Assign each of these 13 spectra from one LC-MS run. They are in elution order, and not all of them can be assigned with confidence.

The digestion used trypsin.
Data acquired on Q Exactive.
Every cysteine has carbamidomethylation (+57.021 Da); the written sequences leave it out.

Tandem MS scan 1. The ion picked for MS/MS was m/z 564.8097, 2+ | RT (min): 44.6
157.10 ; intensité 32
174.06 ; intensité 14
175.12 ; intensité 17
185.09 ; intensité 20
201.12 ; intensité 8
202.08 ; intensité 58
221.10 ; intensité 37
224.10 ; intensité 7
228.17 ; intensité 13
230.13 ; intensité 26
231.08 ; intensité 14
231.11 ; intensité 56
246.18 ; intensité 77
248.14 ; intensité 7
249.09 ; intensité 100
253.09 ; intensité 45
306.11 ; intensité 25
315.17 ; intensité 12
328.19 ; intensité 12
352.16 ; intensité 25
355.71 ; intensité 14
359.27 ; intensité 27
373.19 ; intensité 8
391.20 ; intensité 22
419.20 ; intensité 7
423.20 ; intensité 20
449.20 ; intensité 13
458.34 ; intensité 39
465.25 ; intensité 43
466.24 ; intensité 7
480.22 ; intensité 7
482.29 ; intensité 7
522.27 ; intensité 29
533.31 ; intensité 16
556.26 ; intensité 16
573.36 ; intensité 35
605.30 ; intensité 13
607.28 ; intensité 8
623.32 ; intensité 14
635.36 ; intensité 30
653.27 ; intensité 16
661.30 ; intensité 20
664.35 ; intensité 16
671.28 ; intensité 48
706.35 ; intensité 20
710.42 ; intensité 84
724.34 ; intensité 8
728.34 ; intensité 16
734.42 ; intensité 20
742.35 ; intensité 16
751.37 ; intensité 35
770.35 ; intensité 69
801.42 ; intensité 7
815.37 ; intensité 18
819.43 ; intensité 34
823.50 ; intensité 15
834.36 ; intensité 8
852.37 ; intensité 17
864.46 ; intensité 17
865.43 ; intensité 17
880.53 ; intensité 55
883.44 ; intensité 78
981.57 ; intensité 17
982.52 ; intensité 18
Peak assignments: 246.18 y2+ +VK | 359.27 y3+ +L | 823.50 y7+ | 880.53 y8+ +G | 981.57 y9+ +T | 249.09 b2+ +M(+15.99)T | 306.11 b3+ +G | 770.35 b7+ | 883.44 b8+ +L | 228.17 y2-H2O+ | 482.29 y9-H2O++ | 185.09 b2-CH4SO+ | 231.08 b2-H2O+ | 706.35 b7-CH4SO+ | 819.43 b8-CH4SO+ | 865.43 b8-H2O+ | 221.10 a2+ | 742.35 a7+ | 352.16 internal VHD | 465.25 internal VHDI
Best match: M(+15.99)TGVHDILVK 75%

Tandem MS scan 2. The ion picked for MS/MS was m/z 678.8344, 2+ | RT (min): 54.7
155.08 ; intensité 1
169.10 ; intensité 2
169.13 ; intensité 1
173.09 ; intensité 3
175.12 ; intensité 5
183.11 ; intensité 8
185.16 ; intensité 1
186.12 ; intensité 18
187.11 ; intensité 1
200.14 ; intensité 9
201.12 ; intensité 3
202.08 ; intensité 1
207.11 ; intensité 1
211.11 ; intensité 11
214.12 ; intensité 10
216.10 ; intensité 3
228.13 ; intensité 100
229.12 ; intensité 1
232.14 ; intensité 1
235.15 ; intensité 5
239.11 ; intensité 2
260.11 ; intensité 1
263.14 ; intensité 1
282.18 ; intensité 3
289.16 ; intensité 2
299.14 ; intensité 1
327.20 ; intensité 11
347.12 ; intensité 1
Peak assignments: none made
Best match: no confident match

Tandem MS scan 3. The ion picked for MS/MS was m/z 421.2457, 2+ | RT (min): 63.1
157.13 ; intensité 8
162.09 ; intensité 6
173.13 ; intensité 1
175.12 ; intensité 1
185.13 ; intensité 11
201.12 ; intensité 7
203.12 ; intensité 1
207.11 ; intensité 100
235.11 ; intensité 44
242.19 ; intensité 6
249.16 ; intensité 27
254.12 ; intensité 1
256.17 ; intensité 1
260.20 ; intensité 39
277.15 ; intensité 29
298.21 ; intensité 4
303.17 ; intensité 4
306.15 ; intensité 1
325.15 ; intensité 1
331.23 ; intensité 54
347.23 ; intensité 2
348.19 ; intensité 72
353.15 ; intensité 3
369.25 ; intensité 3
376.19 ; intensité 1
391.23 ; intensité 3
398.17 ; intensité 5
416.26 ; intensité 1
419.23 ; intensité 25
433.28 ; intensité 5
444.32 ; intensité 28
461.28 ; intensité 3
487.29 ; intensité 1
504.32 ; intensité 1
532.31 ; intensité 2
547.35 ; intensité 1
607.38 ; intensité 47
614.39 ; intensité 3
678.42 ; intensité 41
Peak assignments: 260.20 y2+ +LK | 331.23 y3+ +A | 444.32 y4+ +I | 607.38 y5+ +Y | 678.42 y6+ +A | 235.11 b2+ +YA | 398.17 b3+ +Y | 242.19 y2-H2O+ | 207.11 a2+ | 157.13 internal IA-CO | 185.13 internal IA | 249.16 internal YI-CO | 277.15 internal YI | 298.21 internal IAL | 348.19 internal AYI | 419.23 internal AYIA | 461.28 internal YIAL
Best match: YAYIALK 45%; alternatively YAYLALK 45%
Leucine and isoleucine cannot be told apart here.

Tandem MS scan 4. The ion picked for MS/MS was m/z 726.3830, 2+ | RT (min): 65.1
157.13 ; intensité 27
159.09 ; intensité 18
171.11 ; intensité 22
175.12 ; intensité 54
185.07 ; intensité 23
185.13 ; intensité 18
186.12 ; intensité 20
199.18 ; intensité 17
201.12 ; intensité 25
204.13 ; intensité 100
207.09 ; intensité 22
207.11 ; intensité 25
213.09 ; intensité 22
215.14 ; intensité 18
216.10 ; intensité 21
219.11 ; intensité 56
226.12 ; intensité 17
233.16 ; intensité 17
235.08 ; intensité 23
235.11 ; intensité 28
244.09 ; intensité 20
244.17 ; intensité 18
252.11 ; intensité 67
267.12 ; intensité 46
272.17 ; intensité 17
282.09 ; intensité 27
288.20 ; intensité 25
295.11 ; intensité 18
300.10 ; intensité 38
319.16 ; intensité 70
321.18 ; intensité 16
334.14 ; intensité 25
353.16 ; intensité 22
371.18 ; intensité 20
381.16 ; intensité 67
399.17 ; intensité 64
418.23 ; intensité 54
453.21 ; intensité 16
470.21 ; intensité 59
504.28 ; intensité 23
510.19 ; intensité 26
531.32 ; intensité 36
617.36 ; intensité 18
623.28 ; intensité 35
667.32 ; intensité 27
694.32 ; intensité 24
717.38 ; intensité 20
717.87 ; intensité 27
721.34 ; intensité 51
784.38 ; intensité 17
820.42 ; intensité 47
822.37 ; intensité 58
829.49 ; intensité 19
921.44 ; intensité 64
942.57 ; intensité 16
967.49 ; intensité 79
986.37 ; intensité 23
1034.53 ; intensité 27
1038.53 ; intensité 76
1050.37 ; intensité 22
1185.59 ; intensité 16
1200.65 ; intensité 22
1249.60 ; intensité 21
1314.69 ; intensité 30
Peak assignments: none made
Best match: no peptide assigned

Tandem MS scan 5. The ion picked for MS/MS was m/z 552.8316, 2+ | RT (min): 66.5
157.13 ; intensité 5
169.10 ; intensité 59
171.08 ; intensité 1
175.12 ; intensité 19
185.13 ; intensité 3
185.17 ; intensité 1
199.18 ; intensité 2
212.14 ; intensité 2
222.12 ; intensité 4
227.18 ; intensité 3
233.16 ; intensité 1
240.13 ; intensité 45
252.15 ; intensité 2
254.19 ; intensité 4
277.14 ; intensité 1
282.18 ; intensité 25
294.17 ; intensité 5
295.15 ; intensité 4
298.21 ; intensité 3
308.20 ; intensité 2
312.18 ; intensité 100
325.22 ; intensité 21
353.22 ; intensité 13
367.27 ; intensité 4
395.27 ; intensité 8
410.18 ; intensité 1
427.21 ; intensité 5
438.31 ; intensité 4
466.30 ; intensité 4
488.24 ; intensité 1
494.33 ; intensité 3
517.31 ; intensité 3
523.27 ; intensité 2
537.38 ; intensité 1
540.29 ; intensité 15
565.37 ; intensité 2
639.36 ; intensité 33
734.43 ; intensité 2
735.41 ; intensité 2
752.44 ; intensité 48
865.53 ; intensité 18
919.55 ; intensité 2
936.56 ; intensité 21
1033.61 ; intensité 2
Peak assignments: none made
Best match: none found

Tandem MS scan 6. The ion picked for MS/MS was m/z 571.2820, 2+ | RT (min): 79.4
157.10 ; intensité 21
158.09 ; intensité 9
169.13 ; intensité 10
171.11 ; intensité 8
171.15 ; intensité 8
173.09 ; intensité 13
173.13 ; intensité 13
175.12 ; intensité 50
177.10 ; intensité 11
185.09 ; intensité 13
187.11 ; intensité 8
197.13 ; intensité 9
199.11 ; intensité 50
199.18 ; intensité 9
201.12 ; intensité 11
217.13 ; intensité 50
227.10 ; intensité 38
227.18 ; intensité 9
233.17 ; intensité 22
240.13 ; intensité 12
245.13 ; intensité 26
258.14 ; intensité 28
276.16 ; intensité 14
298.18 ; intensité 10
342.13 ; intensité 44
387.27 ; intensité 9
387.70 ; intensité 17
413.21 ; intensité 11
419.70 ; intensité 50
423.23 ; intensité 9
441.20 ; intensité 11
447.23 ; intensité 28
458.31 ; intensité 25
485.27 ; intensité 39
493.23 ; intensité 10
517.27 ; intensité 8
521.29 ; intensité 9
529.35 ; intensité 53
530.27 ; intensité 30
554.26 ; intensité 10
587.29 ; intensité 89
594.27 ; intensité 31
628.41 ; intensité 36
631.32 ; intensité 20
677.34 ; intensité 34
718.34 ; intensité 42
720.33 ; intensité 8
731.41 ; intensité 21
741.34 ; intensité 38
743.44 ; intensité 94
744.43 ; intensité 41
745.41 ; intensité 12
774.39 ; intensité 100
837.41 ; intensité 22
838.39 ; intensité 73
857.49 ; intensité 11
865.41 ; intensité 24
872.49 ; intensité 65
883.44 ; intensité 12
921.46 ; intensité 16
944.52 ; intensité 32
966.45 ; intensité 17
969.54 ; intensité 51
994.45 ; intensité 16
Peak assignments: 175.12 y1+ +R | 447.23 y4+ +ANS | 594.27 y5+ +M(+15.99) | 741.34 y6+ +F | 838.39 y7+ +P | 419.70 y7++ | 493.23 y8++ +F | 157.10 b2+ +GV | 158.09 y1-NH3+ | 530.27 y5-CH4SO+ | 677.34 y6-CH4SO+ | 774.39 y7-CH4SO+ | 387.70 y7-CH4SO++ | 921.46 y8-CH4SO+
Best match: GVFPFM(+15.99)ANSR 90%
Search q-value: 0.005

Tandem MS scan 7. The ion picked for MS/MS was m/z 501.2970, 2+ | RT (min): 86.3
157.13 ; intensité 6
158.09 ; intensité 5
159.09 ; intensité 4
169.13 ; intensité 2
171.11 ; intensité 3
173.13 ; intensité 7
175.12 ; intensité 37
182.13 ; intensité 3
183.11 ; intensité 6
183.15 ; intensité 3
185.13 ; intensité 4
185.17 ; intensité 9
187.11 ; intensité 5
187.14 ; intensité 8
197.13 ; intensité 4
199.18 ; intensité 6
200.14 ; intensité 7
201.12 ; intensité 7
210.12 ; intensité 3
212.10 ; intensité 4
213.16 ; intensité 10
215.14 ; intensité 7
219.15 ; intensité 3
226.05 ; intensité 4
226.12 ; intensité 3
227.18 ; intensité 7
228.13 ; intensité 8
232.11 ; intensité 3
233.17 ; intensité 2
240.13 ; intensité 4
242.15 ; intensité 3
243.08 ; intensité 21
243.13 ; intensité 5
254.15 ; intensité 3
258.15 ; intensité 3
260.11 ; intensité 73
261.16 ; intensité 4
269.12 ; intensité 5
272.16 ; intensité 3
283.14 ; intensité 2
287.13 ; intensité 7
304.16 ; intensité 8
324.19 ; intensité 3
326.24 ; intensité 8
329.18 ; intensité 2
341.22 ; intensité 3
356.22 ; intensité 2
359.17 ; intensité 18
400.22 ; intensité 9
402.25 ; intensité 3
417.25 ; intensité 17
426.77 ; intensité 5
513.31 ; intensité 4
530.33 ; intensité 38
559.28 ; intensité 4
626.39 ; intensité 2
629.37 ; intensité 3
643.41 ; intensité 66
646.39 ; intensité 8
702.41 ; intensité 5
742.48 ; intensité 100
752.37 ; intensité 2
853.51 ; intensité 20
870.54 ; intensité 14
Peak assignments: 175.12 y1+ +R | 304.16 y2+ +E | 417.25 y3+ +L | 530.33 y4+ +L | 643.41 y5+ +L | 870.54 y7+ +LN | 359.17 b3+ +MLN | 158.09 y1-NH3+ | 287.13 y2-NH3+ | 400.22 y3-NH3+ | 513.31 y4-NH3+ | 626.39 y5-NH3+ | 853.51 y7-NH3+ | 426.77 y7-H2O++ | 341.22 internal LNL | 356.22 internal LLE
Best match: MLNLLLER 95%
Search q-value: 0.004

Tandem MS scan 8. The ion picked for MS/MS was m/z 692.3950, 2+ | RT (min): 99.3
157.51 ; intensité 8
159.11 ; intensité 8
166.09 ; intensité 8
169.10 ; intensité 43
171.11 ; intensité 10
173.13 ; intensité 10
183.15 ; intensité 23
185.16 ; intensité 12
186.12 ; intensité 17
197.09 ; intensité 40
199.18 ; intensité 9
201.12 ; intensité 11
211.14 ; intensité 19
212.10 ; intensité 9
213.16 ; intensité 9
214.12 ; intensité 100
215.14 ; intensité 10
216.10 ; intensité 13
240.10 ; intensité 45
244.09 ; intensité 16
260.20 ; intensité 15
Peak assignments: none made
Best match: none found

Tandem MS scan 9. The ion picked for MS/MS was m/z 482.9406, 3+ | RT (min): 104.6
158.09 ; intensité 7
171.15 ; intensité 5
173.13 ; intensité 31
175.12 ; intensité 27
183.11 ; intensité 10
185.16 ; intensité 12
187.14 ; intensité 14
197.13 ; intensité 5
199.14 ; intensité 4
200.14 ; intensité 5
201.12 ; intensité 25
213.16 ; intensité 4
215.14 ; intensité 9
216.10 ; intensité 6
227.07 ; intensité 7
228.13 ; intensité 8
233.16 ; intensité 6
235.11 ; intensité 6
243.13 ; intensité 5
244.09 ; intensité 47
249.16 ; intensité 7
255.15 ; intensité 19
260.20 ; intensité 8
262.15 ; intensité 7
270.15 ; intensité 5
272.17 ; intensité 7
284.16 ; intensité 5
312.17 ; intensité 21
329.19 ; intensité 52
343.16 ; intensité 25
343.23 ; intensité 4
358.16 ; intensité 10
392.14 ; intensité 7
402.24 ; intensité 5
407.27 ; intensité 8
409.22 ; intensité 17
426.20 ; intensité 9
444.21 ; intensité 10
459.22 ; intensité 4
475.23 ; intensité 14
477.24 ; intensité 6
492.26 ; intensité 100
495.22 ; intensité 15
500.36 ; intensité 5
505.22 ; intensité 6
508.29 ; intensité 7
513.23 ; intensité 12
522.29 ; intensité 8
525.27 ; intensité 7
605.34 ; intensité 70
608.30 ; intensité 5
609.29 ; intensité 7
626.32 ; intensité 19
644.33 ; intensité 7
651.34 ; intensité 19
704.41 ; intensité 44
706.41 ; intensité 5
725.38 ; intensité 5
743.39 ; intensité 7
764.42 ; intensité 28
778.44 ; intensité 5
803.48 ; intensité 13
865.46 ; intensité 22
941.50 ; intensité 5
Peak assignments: 175.12 y1+ +R | 272.17 y2+ +P | 329.19 y3+ +G | 492.26 y4+ +Y | 605.34 y5+ +L | 704.41 y6+ +V | 803.48 y7+ +V | 402.24 y7++ | 244.09 b2+ +DQ | 343.16 b3+ +V | 444.21 b4+ +T | 644.33 b6+ +SI | 743.39 b7+ +V | 158.09 y1-NH3+ | 255.15 y2-NH3+ | 312.17 y3-NH3+ | 475.23 y4-NH3+ | 227.07 b2-NH3+ | 426.20 b4-H2O+ | 513.23 b5-H2O+ | 626.32 b6-H2O+ | 725.38 b7-H2O+ | 216.10 a2+ | 171.15 internal VV-CO | 173.13 internal VT-CO | 183.11 internal VT-H2O | 185.16 internal IV-CO | 199.14 internal VV | 200.14 internal QV-CO | 201.12 internal VT | 213.16 internal IV | 228.13 internal QV
Best match: DQVTSIVVLYGPR 99%
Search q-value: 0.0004

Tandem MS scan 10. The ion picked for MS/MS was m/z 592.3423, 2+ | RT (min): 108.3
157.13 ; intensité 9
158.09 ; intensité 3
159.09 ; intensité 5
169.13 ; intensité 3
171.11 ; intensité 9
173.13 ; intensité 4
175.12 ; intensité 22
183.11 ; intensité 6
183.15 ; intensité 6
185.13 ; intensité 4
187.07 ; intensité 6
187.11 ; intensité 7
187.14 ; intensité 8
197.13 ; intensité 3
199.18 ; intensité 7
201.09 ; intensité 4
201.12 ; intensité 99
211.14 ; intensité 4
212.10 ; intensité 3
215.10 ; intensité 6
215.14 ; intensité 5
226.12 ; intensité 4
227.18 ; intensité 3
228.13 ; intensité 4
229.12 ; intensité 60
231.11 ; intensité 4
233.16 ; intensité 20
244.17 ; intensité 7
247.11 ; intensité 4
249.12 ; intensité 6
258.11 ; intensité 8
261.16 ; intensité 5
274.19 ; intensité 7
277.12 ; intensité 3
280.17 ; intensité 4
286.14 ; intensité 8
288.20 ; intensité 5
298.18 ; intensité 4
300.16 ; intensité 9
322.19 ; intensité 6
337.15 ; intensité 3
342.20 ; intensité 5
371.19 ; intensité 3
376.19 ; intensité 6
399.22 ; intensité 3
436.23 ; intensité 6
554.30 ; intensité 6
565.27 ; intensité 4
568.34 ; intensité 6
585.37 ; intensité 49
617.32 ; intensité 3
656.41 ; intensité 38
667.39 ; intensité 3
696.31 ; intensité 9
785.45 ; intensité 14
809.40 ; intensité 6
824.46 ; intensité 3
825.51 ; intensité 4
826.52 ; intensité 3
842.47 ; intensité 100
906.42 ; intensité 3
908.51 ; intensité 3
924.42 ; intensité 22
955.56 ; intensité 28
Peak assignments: none made
Best match: none found

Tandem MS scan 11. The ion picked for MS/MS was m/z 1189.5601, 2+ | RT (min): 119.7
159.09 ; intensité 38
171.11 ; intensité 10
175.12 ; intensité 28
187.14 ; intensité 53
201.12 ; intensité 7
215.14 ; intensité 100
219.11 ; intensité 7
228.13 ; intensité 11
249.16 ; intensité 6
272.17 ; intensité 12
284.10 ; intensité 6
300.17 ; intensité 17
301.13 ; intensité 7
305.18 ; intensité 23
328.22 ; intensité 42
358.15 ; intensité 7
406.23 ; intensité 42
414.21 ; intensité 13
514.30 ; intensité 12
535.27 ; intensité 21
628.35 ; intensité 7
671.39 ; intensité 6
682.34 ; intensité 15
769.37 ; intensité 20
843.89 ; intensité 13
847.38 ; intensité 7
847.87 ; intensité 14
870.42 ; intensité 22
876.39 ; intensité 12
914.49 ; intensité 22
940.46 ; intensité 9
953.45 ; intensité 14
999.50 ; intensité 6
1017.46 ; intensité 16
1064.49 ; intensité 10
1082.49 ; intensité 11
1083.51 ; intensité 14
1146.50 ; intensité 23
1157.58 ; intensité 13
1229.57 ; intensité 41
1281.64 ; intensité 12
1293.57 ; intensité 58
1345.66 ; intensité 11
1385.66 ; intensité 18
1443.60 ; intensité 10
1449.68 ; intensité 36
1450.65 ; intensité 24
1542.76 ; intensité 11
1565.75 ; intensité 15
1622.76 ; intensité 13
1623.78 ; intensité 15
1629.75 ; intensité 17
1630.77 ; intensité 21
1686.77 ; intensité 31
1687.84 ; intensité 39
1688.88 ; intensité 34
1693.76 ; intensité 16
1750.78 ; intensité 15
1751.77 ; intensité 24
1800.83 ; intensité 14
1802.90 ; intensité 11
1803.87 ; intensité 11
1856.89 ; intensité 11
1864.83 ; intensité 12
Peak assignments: none made
Best match: none found

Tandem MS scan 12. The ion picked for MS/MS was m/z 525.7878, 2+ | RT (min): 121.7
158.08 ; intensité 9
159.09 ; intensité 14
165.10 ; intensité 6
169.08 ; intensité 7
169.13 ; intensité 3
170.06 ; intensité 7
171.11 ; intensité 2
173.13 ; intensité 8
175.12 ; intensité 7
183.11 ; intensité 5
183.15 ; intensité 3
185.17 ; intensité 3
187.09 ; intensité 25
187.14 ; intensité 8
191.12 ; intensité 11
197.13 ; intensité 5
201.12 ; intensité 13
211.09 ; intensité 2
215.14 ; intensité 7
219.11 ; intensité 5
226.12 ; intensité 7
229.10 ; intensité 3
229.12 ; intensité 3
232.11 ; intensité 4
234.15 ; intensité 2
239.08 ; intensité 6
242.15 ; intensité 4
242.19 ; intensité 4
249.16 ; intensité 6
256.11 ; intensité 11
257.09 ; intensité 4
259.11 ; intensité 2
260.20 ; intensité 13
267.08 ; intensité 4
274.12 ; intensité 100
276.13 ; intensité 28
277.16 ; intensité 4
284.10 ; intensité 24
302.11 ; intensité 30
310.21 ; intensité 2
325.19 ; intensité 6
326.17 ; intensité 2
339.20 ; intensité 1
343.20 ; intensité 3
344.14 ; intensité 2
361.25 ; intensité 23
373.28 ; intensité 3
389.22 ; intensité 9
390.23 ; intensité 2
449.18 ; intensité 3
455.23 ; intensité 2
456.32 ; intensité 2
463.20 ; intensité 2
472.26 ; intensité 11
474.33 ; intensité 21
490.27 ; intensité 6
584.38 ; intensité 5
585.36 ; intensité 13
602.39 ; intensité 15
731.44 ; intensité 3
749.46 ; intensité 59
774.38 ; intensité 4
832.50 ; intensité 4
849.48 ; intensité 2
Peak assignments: 260.20 y2+ +LK | 361.25 y3+ +T | 474.33 y4+ +L | 602.39 y5+ +Q | 749.46 y6+ +F | 302.11 b2+ +DW | 449.18 b3+ +F | 242.19 y2-H2O+ | 456.32 y4-H2O+ | 584.38 y5-H2O+ | 585.36 y5-NH3+ | 731.44 y6-H2O+ | 284.10 b2-H2O+ | 274.12 a2+ | 187.14 internal LT-CO | 197.13 internal LT-H2O | 215.14 internal LT | 242.15 internal QL | 276.13 internal FQ | 325.19 internal QLT-H2O | 343.20 internal QLT | 389.22 internal FQL | 490.27 internal FQLT | 159.09 Imm-W
Best match: DWFQLTLK 85%
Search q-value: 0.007

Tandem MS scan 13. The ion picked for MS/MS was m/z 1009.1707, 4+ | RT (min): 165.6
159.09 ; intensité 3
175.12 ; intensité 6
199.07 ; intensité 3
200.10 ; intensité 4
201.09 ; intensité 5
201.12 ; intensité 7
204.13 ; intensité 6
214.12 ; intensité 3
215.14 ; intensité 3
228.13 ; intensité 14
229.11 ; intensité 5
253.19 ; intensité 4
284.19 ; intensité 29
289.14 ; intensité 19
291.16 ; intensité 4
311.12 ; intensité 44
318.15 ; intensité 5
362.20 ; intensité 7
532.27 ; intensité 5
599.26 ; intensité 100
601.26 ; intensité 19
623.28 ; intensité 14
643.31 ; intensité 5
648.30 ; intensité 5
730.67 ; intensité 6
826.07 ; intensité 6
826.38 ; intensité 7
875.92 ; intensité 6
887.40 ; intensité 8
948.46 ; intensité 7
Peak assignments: none made
Best match: unassigned